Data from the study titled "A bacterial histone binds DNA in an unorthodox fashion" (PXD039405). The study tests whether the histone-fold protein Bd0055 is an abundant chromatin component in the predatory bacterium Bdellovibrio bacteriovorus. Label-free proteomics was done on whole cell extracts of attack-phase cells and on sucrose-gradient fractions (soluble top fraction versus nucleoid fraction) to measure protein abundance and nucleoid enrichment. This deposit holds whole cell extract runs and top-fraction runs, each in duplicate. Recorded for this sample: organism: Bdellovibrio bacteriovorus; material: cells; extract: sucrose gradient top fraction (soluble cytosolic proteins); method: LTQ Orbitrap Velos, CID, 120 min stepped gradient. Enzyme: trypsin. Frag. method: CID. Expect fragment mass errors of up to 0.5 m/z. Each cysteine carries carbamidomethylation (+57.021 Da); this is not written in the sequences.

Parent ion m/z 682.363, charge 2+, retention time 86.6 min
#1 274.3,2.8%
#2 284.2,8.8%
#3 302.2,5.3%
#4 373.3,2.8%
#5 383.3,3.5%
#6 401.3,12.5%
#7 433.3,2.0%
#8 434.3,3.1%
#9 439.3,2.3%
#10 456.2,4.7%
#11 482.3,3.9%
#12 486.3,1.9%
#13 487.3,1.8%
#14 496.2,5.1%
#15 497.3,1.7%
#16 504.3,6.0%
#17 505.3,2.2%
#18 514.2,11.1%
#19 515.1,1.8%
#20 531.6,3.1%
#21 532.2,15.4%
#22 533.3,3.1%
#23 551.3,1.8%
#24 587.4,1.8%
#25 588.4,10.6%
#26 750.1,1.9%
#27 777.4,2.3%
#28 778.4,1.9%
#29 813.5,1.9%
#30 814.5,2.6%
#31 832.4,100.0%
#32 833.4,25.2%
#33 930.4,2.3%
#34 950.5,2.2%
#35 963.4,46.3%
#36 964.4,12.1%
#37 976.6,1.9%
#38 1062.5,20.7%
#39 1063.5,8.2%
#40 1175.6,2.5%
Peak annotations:
274.3 a_3
284.2 b_3-H2O
302.2 b_3
373.3 a_4
383.3 b_4-H2O
401.3 b_4
434.3 y_4
482.3 y_9++
504.3 a_5
505.3 y_5
514.2 b_5-H2O
515.1 b_5-H2O isotope
532.2 b_5
533.3 b_5 isotope
588.4 y_11++
814.5 y_8-H2O
832.4 y_8
833.4 y_8 isotope
930.4 b_9
963.4 y_9
964.4 y_9 isotope
1062.5 y_10
1063.5 y_10 isotope
1175.6 y_11
Proposed peptide: STIVMPETASISK (99%)
Calculated monoisotopic mass: 1362.7065 Da | Backbone bonds with an ion: 6 of 12 | Protein match: Threonine ammonia-lyase (B9G79_13350, A0A1Z3NAI7) | Species: Bdellovibrio bacteriovorus | Measured neutral mass: 1362.711 Da